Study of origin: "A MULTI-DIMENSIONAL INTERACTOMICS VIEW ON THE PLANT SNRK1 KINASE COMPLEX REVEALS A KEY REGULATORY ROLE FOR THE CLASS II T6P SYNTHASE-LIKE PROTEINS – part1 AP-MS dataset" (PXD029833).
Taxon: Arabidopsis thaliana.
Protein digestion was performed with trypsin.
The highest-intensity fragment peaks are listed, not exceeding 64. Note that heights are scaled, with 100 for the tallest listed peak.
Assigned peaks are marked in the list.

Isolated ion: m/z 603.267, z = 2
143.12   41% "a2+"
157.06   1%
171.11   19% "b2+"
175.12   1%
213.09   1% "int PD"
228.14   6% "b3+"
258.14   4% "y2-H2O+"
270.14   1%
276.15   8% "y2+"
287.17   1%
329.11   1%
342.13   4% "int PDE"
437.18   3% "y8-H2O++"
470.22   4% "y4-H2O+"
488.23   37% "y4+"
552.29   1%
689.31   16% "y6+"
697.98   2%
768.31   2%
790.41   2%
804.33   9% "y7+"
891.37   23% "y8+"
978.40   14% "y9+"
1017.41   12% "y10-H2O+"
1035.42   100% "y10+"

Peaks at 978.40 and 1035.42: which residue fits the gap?
The residue matching the gap of 57.02 is glycine (G), residue mass 57.02.

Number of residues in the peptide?
Peptide length = 12 residues.

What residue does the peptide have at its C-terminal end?
The residue is lysine (K).

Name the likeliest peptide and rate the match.
* AVGSSDSNPDEK 99%

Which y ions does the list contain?
y2, y4, y6, y7, y8, y9 and y10.

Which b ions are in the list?
b2 and b3.

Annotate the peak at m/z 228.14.
Peak at m/z 228.14, assigned b3+: the first 3 residues (AVG), charge 1+.